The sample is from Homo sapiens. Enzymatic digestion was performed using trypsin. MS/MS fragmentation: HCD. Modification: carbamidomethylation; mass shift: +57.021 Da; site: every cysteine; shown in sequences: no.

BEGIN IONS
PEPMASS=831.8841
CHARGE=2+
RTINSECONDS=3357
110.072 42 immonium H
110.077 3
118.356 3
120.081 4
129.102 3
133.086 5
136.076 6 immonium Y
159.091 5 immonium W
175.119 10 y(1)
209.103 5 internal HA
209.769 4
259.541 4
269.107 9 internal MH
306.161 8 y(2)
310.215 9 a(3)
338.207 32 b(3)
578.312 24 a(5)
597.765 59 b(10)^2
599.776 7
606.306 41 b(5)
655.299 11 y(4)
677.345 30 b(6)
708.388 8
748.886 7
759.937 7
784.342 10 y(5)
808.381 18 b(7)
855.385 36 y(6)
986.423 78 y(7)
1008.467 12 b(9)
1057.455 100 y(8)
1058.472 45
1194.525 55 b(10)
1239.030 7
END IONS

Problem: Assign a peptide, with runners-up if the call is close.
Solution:
1) [Gln->pyro-Glu]-QLIMHAMAEWYMR 99%

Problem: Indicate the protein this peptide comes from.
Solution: CCR4-NOT transcription complex subunit 1 (CNOT1, A5YKK6), residues 536 to 548.